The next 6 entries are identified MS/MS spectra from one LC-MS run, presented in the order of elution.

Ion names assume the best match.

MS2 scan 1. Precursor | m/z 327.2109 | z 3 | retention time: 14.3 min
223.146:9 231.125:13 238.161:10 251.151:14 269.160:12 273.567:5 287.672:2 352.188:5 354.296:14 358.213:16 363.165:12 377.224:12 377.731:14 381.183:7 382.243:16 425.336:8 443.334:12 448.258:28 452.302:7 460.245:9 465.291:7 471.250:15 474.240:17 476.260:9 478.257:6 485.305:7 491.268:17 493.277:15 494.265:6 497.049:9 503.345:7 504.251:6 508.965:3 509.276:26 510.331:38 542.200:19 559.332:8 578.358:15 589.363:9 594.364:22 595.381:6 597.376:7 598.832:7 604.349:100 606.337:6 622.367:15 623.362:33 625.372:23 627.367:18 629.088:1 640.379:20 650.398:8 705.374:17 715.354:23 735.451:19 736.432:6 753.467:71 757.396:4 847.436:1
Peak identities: 377.22 [y6 2+]; 381.18 [int(DKH)]; 382.24 [y3]; 452.30 [b4-H2O]; 485.31 [int(IKDK)]; 494.27 [int(DKHI)]; 509.28 [int(KDKH)]; 510.33 [y4]; 625.37 [y5]; 735.45 [b6]; 736.43 [y6-NH3]; 753.47 [y6]
Leading candidate: IIKDKHIL [99%]

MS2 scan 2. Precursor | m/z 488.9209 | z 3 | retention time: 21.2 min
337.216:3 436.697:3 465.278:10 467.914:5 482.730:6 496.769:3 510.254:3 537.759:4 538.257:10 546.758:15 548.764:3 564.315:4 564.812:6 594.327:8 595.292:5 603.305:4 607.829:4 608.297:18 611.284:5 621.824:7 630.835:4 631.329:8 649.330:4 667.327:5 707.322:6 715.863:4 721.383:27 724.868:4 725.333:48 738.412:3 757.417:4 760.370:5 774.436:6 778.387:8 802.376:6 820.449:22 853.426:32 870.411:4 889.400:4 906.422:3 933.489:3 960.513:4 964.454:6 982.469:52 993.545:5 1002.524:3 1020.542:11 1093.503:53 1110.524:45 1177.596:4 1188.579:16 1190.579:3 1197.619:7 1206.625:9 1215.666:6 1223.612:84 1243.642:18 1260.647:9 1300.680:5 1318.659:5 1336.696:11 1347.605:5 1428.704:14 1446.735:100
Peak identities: 465.28 [b4-H2O]; 482.73 [y7-H2O 2+]; 546.76 [y8-H2O 2+]; 594.33 [b5-H2O]; 603.31 [y9-H2O 2+]; 611.28 [y4]; 621.82 [b10-H2O 2+]; 630.84 [b10 2+]; 707.32 [y5-H2O]; 725.33 [y5]; 853.43 [y6]; 964.45 [y7-H2O]; 982.47 [y7]; 993.55 [b8-NH3]; 1093.50 [y8-NH3]; 1110.52 [y8]; 1223.61 [y9]; 1243.64 [b10-NH3]; 1336.70 [y10]
Leading candidate: QILQEKNRYSW [99%]
Probably co-isolated: GTVLKTSSW (2+), giving 608.30 [y5]; 721.38 [y6]; 774.44 [b8]; 820.45 [y7]

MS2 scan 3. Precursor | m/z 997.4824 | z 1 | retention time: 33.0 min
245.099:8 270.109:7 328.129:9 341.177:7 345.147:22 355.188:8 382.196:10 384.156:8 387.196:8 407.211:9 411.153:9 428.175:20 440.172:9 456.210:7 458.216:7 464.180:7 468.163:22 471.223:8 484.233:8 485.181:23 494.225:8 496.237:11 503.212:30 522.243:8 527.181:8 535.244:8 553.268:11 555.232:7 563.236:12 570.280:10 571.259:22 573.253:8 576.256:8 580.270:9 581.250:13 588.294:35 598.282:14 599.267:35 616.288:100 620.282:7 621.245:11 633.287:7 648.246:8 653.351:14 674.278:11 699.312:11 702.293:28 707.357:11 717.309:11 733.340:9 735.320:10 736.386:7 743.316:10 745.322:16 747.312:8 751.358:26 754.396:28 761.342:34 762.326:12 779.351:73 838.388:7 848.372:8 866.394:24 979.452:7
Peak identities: 345.15 [b3]; 382.20 [y3]; 428.18 [b4-H2O]; 485.18 [b5-H2O]; 503.21 [b5]; 588.29 [a6]; 598.28 [b6-H2O]; 599.27 [b6-NH3]; 616.29 [b6]; 653.35 [y6]; 736.39 [y7-H2O]; 751.36 [a7]; 754.40 [y7]; 761.34 [b7-H2O]; 762.33 [b7-NH3]; 779.35 [b7]; 838.39 [a8]; 848.37 [b8-H2O]; 866.39 [b8]; 979.45 [parent-H2O]
Leading candidate: NETTGLYSL [99%]

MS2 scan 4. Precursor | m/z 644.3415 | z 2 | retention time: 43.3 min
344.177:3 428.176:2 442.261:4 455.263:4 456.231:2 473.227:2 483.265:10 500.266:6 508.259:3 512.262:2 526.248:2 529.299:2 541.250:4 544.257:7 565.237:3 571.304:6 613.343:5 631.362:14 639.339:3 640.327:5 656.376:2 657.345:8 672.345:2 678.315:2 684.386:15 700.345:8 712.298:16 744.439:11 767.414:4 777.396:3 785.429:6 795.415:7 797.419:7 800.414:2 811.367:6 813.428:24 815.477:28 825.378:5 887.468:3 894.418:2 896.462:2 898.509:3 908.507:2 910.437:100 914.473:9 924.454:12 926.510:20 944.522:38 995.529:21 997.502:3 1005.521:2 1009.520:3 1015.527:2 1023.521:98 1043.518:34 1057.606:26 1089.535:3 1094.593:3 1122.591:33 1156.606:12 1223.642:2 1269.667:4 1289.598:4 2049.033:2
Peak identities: 344.18 [b3]; 442.26 [int(EALK)]; 473.23 [b4]; 500.27 [int(LKEE)]; 526.25 [b5-H2O]; 529.30 [y9 2+]; 544.26 [b5]; 613.34 [y5-H2O]; 631.36 [y5]; 639.34 [b6-H2O]; 657.35 [b6]; 744.44 [y6]; 767.41 [b7-H2O]; 785.43 [b7]; 815.48 [y7]; 896.46 [b8-H2O]; 914.47 [b8]; 926.51 [y8-H2O]; 944.52 [y8]; 1015.53 [a9]; 1043.52 [b9]; 1057.61 [y9]; 1156.61 [b10]
Leading candidate: TEIEALKEELL [90%]

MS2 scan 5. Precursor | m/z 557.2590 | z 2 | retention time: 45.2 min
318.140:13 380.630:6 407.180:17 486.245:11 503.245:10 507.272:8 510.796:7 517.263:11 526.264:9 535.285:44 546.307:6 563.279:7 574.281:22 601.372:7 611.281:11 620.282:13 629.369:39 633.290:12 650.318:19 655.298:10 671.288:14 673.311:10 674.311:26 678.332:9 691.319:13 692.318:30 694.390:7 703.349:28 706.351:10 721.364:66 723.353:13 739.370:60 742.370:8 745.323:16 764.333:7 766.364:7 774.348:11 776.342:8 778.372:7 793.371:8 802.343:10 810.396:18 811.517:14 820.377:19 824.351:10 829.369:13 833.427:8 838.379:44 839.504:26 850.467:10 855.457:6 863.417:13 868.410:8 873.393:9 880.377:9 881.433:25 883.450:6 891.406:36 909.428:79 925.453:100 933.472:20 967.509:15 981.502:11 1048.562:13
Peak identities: 503.25 [b4]; 611.28 [y5]; 673.31 [b6-H2O]; 691.32 [b6]; 721.36 [y6-H2O]; 739.37 [y6]; 810.40 [a7]; 820.38 [b7-H2O]; 838.38 [b7]; 881.43 [a8]; 891.41 [b8-H2O]; 909.43 [b8]; 925.45 [y7]
Leading candidate: GMWKTSFAW [99%]

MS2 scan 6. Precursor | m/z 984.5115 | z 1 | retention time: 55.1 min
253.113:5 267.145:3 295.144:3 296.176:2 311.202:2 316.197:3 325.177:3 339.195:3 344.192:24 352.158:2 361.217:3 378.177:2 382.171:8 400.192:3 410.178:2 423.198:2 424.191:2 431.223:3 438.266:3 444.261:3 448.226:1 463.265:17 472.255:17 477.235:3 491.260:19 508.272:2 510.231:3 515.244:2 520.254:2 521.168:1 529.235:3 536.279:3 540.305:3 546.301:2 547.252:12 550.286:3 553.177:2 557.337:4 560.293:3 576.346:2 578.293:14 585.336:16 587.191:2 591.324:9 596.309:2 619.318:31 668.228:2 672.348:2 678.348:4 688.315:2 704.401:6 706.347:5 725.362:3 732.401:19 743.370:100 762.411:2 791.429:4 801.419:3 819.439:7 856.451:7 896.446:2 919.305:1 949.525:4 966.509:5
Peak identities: 253.11 [y2]; 267.15 [int(FF-CO)]; 295.14 [int(FF)]; 311.20 [a4]; 339.20 [b4]; 344.19 [int(PVF)]; 382.17 [y3-H2O]; 400.19 [y3]; 438.27 [b5]; 491.26 [int(PVFF)]; 529.24 [y4-H2O]; 547.25 [y4]; 557.34 [a6]; 578.29 [int(PVFFS)]; 585.34 [b6]; 704.40 [a7]; 725.36 [y6-H2O]; 732.40 [b7]; 743.37 [y6]; 791.43 [a8]; 801.42 [b8-H2O]; 819.44 [b8]; 856.45 [y7]; 966.51 [parent-H2O]
Leading candidate: GAIPVFFSF [99%]

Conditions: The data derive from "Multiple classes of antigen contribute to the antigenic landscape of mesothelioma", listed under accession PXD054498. The origin of the sample is Homo sapiens. Sample conditions: material: pleural effusion cells; clinical group: epithelioid malignant pleural mesothelioma; extract: HLA class I peptides (W6/32 immunoprecipitation). These peptides were analyzed without prior protease digestion. Mass spectrometer: Bruker Daltonics timsTOF series.